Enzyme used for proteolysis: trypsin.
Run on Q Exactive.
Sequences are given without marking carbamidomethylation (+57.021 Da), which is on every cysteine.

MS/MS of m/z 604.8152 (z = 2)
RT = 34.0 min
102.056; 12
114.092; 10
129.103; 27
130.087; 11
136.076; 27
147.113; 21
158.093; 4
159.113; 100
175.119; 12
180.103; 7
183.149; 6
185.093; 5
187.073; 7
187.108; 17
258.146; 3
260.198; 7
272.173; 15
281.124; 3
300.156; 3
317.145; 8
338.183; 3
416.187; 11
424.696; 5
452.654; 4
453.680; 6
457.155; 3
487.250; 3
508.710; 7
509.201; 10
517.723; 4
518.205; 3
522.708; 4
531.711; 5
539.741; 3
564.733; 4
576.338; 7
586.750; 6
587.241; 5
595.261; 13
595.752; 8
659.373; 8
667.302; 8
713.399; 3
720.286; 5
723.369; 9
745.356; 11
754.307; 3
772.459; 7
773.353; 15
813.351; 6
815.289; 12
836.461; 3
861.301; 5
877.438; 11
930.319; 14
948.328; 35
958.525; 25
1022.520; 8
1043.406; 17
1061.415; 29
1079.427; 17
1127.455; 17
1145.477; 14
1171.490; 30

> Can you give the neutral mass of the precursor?
First m/z − 1.00728, then × 2: 1207.616 Da.

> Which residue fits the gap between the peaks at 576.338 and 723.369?
The difference is 147.031, which corresponds to methionine (M) with oxidation, residue mass 147.035.

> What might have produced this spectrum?
SVGELM[Oxidation]TNTLK (prob. 99%)

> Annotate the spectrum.
immonium E 102.056
y1-H2O+ 129.103
y1-NH3+ 130.087
y1+ 147.113
a2+ 159.113
b2+ 187.108
y2+ 260.198
internal GEL 300.156
internal TNT 317.145
y5+ 576.338
y6-CH4SO+ 659.373
y6+ 723.369
y7-CH4SO+ 772.459
y7+ 836.461
y9-CH4SO+ 958.525
y9+ 1022.520

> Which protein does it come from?
DNA-directed RNA polymerase subunit beta (rpoB, A0AA87NM94, Treponema medium), residues 412 to 422.